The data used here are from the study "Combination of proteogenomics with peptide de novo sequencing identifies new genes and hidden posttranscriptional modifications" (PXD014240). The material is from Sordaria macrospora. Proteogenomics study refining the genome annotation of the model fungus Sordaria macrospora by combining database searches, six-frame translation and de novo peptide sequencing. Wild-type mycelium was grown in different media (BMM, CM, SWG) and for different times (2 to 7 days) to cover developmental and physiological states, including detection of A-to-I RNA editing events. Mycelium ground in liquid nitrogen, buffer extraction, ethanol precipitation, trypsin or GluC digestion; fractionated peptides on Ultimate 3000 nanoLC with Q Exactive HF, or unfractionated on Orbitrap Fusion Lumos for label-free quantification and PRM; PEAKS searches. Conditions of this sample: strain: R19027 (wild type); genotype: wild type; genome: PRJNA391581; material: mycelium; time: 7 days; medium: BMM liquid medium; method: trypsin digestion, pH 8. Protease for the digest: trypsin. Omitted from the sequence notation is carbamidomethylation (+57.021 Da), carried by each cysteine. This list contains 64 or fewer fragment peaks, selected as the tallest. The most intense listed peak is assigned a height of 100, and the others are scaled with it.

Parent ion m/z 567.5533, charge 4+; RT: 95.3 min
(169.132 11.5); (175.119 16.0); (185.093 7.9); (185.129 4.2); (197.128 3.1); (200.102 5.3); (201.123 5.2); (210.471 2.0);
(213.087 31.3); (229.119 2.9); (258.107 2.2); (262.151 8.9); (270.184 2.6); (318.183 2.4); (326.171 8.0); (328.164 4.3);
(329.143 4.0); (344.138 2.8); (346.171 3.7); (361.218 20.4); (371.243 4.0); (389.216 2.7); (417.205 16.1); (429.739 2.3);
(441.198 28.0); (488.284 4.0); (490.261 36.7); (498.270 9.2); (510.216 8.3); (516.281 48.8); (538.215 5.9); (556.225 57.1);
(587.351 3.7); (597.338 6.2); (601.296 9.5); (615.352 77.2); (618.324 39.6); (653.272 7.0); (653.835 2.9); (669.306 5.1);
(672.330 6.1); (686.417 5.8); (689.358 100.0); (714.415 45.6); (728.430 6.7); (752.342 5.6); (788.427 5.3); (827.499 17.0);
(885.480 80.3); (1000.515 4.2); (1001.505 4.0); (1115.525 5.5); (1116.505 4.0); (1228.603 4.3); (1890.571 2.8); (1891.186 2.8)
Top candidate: VPTFAVVLPDLDDPVAQEVSR
Posterior probability: 99%
Alternatives: none found
Monoisotopic mass: 2266.1845 Da; Precursor mass error: -0.2 ppm; Bonds covered: 17 of 20; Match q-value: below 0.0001; Protein's organism: Sordaria macrospora; Residues the ladder does not order: V1-P2, T3-A5
Peaks accounted for: y1 175.119, y2 262.151, y3 361.218, y4 490.261, y5 618.324, y6 689.358, y7 788.427, y8 885.480, y9 1000.515, y10 1115.525, y11 1228.603, y12^2 672.330, b2 197.128, b5 516.281, b6 615.352, b7 714.415, b8 827.499, y5-NH3 601.296, b5-H2O 498.270, b6-H2O 597.338, a2 169.132, a3 270.184, a5 488.284, a6 587.351, int(PD-CO) 185.093, int(AQ) 200.102, int(DL-CO) 201.123, int(PD) 213.087, int(DL) 229.119, int(QE) 258.107, int(FAV) 318.183, int(LPD) 326.171, int(AQE) 329.143, int(PDLD) 441.198, int(PDLDD) 556.225